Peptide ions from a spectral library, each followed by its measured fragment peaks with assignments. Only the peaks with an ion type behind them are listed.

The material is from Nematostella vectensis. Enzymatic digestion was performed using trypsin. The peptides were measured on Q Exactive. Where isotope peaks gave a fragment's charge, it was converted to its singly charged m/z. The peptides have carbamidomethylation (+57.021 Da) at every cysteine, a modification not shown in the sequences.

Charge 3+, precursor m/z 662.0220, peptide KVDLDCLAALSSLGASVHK
147.11 7 y1
173.13 10 internal LS-CO
183.11 2 internal LS-H2O
201.12 29 internal LS
229.12 6 internal DL
266.16 12 y2-H2O
284.17 19 y2
343.20 2 b3
356.21 8 y7^2
383.24 3 y3
399.73 3 y8^2
422.71 3 b7^2
470.27 7 y4
541.31 10 y5
571.31 3 b5
580.32 2 y6-H2O
598.33 76 y6
628.33 6 b12-H2O^2
711.41 23 y7
731.34 22 b6
749.39 3 b15-NH3^2
798.45 28 y8
816.42 7 a7
844.42 26 b7
867.46 3 y9-H2O
885.48 68 y9
887.47 7 a8
915.46 53 b8
986.50 100 b9
998.57 11 y10
1069.59 10 y11
1099.58 10 b10
1140.64 3 y12
1168.60 5 b11-H2O
1255.64 8 b12-H2O
Posterior probability: 99%

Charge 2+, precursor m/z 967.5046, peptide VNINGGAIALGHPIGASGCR
175.12 1 y1
200.14 1 internal NI-CO
214.12 11 b2
228.13 3 internal NI
300.13 1 internal NGGA
327.20 1 b3
392.17 1 y3
479.20 3 y4
550.24 1 y5
598.31 1 y12^2
607.26 9 y6
609.29 5 b7-NH3
626.32 3 b7
690.35 1 y14^2
720.34 1 y7
793.41 1 b9-NH3
810.44 1 b9
817.40 47 y8
917.96 1 y19^2
954.45 12 y9
1011.47 24 y10
1089.61 1 a12
1100.57 1 b12-NH3
1117.62 6 b12
1124.56 14 y11
1195.60 25 y12
1308.69 6 y13
1362.67 2 y14-NH3
1379.72 1 y14
1436.72 5 y15
1493.75 10 y16
1607.80 11 y17
1720.87 5 y18
1933.99 100 precursor
Posterior probability: 99%